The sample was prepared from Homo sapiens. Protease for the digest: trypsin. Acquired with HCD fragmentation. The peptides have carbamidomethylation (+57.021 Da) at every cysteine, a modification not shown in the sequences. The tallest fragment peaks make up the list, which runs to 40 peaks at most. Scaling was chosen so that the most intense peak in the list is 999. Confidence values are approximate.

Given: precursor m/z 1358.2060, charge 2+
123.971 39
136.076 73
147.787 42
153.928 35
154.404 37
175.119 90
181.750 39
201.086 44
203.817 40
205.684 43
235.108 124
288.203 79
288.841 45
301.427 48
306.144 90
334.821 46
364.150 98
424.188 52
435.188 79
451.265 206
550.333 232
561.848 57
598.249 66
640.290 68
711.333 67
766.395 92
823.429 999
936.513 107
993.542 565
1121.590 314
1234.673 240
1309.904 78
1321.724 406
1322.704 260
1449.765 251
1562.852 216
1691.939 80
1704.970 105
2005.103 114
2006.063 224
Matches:
#1 AYAEYLGGSLQLQSLQGIGTDVYLR, 99%
Modified residues: none
Molecular formula: C122H191N31O39
Monoisotopic mass: 2714.3915 Da
Backbone bonds with an ion: 17 of 24
From protein: Branched-chain alpha-ketoacid dehydrogenase kinase (BCKDK, O14874)
Protein positions: 375-399
Protein's organism: Homo sapiens
Neutral mass: 2714.397 Da
Annotation:
y1	175.119
y2	288.203
y3	451.265
y4	550.333
y7	823.429
y8	936.513
y9	993.542
y10	1121.590
y11	1234.673
y12	1321.724
y13	1449.765
y14	1562.852
b2	235.108
b3	306.144
b4	435.188
b5	598.249
b6	711.333
AE internal	201.086
YAE internal	364.150
immonium Y	136.076